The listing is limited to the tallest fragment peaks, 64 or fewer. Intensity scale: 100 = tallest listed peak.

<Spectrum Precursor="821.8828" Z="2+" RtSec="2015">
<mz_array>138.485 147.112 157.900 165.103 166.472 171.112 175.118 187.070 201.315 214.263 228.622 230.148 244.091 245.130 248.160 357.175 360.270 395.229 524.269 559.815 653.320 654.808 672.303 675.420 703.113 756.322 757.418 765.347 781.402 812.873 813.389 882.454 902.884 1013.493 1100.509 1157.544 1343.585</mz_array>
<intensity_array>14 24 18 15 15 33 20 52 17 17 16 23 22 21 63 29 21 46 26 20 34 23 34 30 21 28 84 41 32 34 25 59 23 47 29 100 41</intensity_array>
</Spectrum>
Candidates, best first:
  LGEGEGSMTKEEFTK | confident
Modifications: none; Calculated mass: 1641.7556 Da; Mass error: -2.8 ppm; Bond coverage: 14 of 14; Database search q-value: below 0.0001; Taxon: Homo sapiens; Precursor neutral mass: 1641.751 Da; Residues whose order the peaks leave open: none
What each peak is:
  1157.54 y10+
  248.16 y2+
  882.45 y7+
  187.07 int GE
  1013.49 y8+
  395.23 y3+
  765.35 y14++
  653.32 y5+
  672.30 y12++
  812.87 p-H2O++
  171.11 b2+
  781.40 y6+
  357.18 b4+
  1100.51 y9+
  524.27 y4+
  147.11 y1+
  230.15 y2-H2O+
  244.09 int GEG

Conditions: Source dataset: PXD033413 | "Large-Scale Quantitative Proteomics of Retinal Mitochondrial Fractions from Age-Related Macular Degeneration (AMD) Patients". Biological source: Homo sapiens. Proteins were digested with trypsin. Analysis was carried out on Orbitrap Fusion Lumos.